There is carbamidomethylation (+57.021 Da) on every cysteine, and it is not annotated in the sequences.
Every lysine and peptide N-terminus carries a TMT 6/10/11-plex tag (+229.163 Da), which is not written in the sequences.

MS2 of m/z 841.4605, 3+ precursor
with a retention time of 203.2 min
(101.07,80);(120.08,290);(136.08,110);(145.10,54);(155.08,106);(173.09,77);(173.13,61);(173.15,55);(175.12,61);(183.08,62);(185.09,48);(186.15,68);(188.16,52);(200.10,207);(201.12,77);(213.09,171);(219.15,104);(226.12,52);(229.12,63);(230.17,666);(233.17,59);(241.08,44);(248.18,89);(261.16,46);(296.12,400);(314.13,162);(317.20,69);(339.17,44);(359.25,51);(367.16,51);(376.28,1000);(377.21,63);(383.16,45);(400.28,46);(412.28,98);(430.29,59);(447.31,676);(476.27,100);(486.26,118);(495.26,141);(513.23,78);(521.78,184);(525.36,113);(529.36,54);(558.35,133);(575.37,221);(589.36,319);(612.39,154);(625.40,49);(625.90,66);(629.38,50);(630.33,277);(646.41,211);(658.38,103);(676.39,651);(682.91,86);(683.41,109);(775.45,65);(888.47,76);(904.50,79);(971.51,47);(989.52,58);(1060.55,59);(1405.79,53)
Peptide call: M(ox)VLSPDTAQALFVEEAQAK
Match confidence: almost certain, 99%
Mods: oxidation on M1; Formula: C106[13C]8H186N24[15N]2O35S; Monoisotopic mass: 2521.3504 Da; Precursor mass error: +3.7 ppm; Intensity explained: 77%; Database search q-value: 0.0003; Measured neutral mass: 2521.360 Da; Order taken from the database: P5-D6, Q9-V13
Fragment annotation:
* 101.07 = imm(Q)
* 120.08 = imm(F)
* 145.10 = TA-CO internal
* 155.08 = TA-H2O internal
* 173.09 = TA internal
* 173.13 = LS-CO internal
* 185.09 = SP internal
* 200.10 = AQ internal
* 201.12 = LS internal
* 213.09 = PD internal
* 229.12 = VE internal
* 230.17 = tag ion
* 233.17 = LF-CO internal
* 261.16 = LF internal
* 296.12 = PDT-H2O internal
* 314.13 = PDT internal
* 359.25 = y1-NH3
* 376.28 = y1
* 377.21 = b1
* 412.28 = b2-CH4SO
* 430.29 = y2-NH3
* 447.31 = y2
* 476.27 = b2
* 513.23 = PDTAQ internal
* 525.36 = b3-CH4SO
* 558.35 = y3-NH3
* 575.37 = y3
* 589.36 = b3
* 612.39 = b4-CH4SO
* 629.38 = y4-NH3
* 646.41 = y4
* 658.38 = b4-H2O
* 676.39 = b4
* 775.45 = y5
* 888.47 = b6
* 904.50 = y6
* 971.51 = b7-H2O
* 989.52 = b7
* 1060.55 = b8

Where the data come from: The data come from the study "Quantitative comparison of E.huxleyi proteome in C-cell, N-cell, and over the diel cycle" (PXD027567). Sample species: Emiliania huxleyi. The protein sample was treated with trypsin for digestion. Spectra from Q Exactive HF, fragmentation method HCD.